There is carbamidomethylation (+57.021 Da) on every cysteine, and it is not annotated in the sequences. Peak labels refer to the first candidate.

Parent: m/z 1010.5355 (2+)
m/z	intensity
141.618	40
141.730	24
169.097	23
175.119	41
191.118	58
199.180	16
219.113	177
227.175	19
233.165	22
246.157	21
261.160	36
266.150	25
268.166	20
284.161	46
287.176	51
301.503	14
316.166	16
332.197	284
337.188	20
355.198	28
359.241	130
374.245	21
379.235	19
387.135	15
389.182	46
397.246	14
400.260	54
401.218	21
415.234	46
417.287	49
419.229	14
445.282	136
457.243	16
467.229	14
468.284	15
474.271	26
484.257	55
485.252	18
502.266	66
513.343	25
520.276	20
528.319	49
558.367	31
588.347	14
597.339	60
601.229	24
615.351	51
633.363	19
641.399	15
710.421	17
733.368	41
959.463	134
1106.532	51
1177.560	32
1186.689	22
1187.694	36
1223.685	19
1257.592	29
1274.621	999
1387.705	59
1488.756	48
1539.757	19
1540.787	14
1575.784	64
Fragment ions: 175.119 -> y1 +R; 246.157 -> y2 +A; 359.241 -> y3 +I; 474.271 -> y4 +D; 733.368 -> y6 +CV; 959.463 -> y8 +PE; 1106.532 -> y9 +F; 1177.560 -> y10 +A; 1274.621 -> y11 +P; 1387.705 -> y12 +L; 1488.756 -> y13 +T; 1575.784 -> y14 +S; 219.113 -> b2 +AF; 332.197 -> b3 +L; 445.282 -> b4 +L; 633.363 -> b6 +ST; 457.243 -> y4-17; 1257.592 -> y11-17; 615.351 -> b6-18; 191.118 -> a2; 417.287 -> a4; 169.097 -> internal-PA; 199.180 -> internal-LL-28; 227.175 -> internal-LL; 233.165 -> internal-FL-28; 261.160 -> internal-FL; 316.166 -> internal-PAF; 374.245 -> internal-FLL; 387.135 -> internal-PEC; 601.229 -> internal-PECVD
Match: AFLLSTLPAFPECVDIAR
How sure: almost certain, 99%
Mass error: +3.2 ppm | Residues the ladder does not order: A1-F2, P11-E12, C13-V14

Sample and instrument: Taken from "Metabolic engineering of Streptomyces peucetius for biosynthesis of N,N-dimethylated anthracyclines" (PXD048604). Biological source: Streptomyces peucetius subsp. caesius. The enzyme used for digestion was trypsin. Note that the data were acquired on Q Exactive HF with HCD fragmentation.